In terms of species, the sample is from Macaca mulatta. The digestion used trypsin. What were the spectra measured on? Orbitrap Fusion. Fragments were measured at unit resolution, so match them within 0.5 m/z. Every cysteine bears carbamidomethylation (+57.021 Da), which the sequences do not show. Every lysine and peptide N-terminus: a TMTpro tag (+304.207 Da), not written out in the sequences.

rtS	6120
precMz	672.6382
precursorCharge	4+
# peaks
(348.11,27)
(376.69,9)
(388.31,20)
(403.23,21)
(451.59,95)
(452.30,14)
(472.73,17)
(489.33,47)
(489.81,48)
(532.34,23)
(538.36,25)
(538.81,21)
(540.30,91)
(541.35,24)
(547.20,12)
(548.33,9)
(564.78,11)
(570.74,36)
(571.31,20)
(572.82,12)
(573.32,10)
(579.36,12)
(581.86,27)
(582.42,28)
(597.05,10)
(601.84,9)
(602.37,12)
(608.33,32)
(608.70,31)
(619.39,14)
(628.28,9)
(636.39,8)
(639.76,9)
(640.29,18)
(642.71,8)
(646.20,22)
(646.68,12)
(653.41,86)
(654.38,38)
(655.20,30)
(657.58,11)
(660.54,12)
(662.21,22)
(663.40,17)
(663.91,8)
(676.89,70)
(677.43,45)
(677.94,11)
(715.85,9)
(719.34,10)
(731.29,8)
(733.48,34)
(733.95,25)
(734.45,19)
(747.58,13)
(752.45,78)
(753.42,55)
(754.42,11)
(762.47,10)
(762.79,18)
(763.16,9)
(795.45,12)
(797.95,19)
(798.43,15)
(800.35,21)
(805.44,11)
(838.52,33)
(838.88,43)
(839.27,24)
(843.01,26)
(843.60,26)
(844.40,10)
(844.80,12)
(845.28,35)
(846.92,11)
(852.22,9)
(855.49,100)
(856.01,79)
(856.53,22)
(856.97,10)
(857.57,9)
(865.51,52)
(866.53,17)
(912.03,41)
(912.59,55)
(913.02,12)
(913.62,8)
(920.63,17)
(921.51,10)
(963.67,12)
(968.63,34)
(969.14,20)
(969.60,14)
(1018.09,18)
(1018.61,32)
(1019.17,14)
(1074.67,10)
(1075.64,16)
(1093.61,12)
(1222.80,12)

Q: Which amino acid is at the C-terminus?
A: Arginine (R).

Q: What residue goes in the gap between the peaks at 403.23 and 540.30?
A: Between the peaks lies a gap of 137.07, matching histidine (H), for which the residue mass is 137.06.

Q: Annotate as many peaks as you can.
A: 403.23 -> y3+; 540.30 -> y4+; 653.41 -> y5+; 752.45 -> y6+; 865.51 -> y7+; 489.81 -> y8++; 1093.61 -> y9+; 532.34 -> b2+; 619.39 -> b3+; 805.44 -> b5+; 676.89 -> b7++; 733.48 -> b8++; 797.95 -> b9++; 855.49 -> b10++; 912.03 -> b11++; 968.63 -> b12++; 1018.09 -> b13++; 1074.67 -> b14++; 838.88 -> b17+++; 636.39 -> y5-NH3+; 602.37 -> b3-NH3+; 541.35 -> y4+ iso1; 654.38 -> y5+ iso1; 866.53 -> y7+ iso1

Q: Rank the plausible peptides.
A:
- LNSGEDKIEDILVLHLDR (prob. 0.99)

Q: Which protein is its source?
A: Type II inositol 1,4,5-trisphosphate 5-phosphatase (INPP5B, H9FU22), residues 670 to 687; number of other genes with the same peptide: 2.

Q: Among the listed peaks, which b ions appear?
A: b2, b3, b5, b7, b8, b9, b10, b11, b12, b13, b14 and b17.